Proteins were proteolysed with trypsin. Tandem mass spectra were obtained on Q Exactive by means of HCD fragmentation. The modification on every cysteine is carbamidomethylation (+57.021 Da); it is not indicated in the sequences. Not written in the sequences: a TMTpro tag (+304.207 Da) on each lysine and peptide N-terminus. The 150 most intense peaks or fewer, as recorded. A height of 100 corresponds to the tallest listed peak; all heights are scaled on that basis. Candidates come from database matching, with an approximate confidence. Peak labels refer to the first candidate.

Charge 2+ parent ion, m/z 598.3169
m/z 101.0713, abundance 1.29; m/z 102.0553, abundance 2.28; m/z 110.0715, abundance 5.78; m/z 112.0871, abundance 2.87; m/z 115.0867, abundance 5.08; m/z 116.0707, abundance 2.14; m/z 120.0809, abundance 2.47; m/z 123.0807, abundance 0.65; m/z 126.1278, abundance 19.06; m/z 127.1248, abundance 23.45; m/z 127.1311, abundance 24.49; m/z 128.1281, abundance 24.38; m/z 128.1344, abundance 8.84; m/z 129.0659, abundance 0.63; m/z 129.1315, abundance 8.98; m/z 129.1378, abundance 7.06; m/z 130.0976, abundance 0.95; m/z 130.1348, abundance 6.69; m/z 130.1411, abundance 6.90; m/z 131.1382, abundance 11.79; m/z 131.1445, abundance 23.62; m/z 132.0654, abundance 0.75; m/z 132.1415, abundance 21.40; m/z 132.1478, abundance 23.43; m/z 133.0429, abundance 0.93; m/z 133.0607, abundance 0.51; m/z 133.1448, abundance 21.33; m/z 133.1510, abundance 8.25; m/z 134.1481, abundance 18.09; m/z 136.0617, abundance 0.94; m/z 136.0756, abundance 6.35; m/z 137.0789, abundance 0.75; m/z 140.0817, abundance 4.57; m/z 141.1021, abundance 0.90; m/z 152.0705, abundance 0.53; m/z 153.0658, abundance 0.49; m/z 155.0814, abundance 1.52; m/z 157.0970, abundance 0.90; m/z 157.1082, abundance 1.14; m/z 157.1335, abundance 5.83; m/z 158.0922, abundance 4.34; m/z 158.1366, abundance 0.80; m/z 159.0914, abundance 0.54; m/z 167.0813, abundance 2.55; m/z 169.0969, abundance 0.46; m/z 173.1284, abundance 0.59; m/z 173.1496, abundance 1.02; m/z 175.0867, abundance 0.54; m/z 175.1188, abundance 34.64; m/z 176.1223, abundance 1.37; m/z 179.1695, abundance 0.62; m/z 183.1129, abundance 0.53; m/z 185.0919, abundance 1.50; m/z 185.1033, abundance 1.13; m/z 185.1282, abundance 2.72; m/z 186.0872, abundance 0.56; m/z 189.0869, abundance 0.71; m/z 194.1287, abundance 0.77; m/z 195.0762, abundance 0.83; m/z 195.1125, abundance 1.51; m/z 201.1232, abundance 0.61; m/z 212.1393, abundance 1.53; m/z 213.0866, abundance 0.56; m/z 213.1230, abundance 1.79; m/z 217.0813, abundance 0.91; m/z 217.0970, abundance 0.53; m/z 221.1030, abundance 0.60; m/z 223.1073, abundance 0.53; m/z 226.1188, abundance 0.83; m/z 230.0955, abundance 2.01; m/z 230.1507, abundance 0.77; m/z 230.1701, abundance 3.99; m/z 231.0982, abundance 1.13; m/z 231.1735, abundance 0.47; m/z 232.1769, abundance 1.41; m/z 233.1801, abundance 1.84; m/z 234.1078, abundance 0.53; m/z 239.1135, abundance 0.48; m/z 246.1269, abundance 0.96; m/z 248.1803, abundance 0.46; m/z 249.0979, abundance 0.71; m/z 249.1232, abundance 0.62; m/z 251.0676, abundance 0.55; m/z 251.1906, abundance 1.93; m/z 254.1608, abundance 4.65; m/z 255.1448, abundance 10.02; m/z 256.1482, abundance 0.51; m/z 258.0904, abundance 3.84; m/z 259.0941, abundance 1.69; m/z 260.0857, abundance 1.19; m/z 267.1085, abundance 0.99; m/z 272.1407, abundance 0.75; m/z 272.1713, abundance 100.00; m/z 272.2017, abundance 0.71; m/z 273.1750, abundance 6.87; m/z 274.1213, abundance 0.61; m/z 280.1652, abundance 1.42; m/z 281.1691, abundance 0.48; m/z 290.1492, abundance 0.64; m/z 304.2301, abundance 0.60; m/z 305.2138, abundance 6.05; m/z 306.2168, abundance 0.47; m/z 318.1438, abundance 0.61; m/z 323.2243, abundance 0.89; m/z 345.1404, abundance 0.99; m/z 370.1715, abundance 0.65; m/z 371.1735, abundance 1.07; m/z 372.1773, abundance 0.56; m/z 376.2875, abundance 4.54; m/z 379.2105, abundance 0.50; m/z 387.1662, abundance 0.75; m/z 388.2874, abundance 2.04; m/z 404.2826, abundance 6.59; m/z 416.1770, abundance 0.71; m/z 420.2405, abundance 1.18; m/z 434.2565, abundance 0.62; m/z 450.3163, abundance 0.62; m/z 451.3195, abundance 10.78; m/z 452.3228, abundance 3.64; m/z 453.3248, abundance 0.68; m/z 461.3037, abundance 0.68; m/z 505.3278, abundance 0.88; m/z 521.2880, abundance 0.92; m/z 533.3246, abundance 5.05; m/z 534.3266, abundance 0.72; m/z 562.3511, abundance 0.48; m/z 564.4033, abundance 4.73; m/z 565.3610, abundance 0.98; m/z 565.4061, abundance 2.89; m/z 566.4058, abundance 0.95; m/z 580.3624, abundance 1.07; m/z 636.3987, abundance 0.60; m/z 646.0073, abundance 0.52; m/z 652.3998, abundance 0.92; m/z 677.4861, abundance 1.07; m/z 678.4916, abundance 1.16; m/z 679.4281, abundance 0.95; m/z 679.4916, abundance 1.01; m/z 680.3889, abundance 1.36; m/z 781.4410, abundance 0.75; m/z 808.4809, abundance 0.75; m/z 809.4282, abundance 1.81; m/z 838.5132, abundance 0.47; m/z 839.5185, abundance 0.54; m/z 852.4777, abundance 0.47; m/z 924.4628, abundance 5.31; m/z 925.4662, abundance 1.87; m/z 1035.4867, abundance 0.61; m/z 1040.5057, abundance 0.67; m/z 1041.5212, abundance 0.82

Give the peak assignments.
175.12 (y1 +R), 272.17 (y2 +P), 404.28 (b1 +V), 533.32 (b2 +E), 680.39 (b3 +F), 809.43 (b4 +E), 924.46 (b5 +D), 157.11 (y1-H2O), 158.09 (y1-NH3), 254.16 (y2-H2O), 255.14 (y2-NH3), 370.17 (y3-NH3), 376.29 (a1), 505.33 (a2), 652.40 (a3), 781.44 (a4), 185.09 (int DP-CO), 213.09 (int DP), 102.06 (imm(E)), 112.09 (imm(R-NH3)), 120.08 (imm(F)), 305.21 (cleaved tag), 126.13 (tag reporter), 127.12 (tag reporter), 127.13 (tag reporter), 128.13 (tag reporter), 128.13 (tag reporter), 129.13 (tag reporter), 129.14 (tag reporter), 130.13 (tag reporter), 130.14 (tag reporter), 131.14 (tag reporter), 131.14 (tag reporter), 132.14 (tag reporter), 132.15 (tag reporter), 133.14 (tag reporter), 133.15 (tag reporter), 134.15 (tag reporter), 176.12 (y1 13C), 256.15 (y2-NH3 13C), 273.18 (y2 13C), 306.22 (cleaved tag 13C), 534.33 (b2 13C), 925.47 (b5 13C)

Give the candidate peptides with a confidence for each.
VEFEDPR
Confidence: 0.99

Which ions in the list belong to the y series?
y1 and y2.

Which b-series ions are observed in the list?
b1, b2, b3, b4 and b5.

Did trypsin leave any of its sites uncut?
Zero.